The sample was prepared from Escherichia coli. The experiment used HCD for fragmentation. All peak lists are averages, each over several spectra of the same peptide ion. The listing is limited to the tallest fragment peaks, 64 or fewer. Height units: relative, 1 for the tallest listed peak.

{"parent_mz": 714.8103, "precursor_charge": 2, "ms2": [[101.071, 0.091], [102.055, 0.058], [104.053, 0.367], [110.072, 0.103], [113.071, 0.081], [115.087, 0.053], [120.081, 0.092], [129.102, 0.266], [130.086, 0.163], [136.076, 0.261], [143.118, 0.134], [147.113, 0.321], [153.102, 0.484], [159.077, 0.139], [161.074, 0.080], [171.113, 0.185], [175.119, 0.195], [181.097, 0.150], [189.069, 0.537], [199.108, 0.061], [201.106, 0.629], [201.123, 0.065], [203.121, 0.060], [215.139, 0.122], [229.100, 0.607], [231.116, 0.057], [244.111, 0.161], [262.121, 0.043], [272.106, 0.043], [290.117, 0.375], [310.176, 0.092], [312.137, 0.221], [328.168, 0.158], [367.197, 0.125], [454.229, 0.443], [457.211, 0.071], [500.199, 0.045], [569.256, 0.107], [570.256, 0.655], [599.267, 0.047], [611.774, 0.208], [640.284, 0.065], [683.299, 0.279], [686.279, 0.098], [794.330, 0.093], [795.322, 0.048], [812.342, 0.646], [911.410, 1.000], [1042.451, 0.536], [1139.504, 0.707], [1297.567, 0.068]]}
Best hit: MGTPMVENDSGYK
Confidence: firm, 99%
Other contenders: -
PTMs: none | Share of listed intensity explained: 85% | Cleavages seen: 12 of 12 | Source protein: DNA helicase II (uvrD, P03018) | Protein positions: 659-671 | Species: Escherichia coli
Labelled peaks: y1 (147.113); y2 (310.176); y3 (367.197); y4 (454.229); y5 (569.256); y6 (683.299); y7 (812.342); y8 (911.410); y9 (1042.451); y10 (1139.504); y10²⁺ (570.256); y12 (1297.567); b2 (189.069); b3 (290.117); y1-H2O (129.102); y1-NH3 (130.086); y7-H2O (794.330); y7-NH3 (795.322); y11-H2O²⁺ (611.774); y12-H2O²⁺ (640.284); b3-H2O (272.106); b5-H2O (500.199); b6-H2O (599.267); a2 (161.074); a3 (262.121); internal GT (159.077); internal TP-CO (171.113); internal TP-H2O (181.097); internal TP (199.108); internal PM-CO (201.106); internal MV-CO (203.121); internal PM (229.100); internal MV (231.116); internal PMV (328.168); internal PMVE (457.211); internal PMVEND (686.279); imm E (102.055); imm M (104.053); imm Y (136.076)